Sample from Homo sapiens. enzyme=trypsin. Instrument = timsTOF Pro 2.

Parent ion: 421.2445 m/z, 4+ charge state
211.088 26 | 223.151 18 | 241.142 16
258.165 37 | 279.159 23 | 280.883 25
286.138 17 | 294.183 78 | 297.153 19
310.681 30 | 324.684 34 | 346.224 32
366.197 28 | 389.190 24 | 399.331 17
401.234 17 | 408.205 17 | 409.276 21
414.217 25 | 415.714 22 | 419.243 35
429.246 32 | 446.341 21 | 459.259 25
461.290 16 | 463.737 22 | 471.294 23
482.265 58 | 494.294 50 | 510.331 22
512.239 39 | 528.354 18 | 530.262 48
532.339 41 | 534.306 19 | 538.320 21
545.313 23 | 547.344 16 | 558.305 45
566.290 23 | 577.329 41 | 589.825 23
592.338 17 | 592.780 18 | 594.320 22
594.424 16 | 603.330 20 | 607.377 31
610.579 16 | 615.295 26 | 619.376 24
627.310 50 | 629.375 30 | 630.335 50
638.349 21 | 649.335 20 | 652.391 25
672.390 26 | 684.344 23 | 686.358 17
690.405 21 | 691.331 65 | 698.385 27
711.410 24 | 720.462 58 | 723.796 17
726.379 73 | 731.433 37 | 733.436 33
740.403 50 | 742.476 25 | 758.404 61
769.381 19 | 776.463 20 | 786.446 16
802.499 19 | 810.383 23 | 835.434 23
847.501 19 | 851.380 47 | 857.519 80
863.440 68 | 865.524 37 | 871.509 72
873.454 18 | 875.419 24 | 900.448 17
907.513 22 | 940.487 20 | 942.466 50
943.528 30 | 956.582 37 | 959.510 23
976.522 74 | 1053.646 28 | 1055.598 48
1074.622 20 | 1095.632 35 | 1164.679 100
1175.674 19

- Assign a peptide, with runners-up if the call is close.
  #1 VSQGKEPVHLLSLFK: secure

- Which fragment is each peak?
  1164.679 = y10-H2O | 857.519 = y7 | 294.183 = y2 | 726.379 = b7 | 720.462 = y6 | 482.265 = b5-H2O | 494.294 = y4 | 956.582 = y8 | 607.377 = y5 | 1053.646 = y9 | 638.349 = b12^2 | 297.153 = b3-H2O

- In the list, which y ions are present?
  y2, y4, y5, y6, y7, y8 and y9.

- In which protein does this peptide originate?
  Scinderin (SCIN, Q9Y6U3), residues 473 to 487.

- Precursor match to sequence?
  Calc. m/z 421.2463, error -4.4 ppm.

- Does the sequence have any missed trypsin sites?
  Uncut after K5; total 1.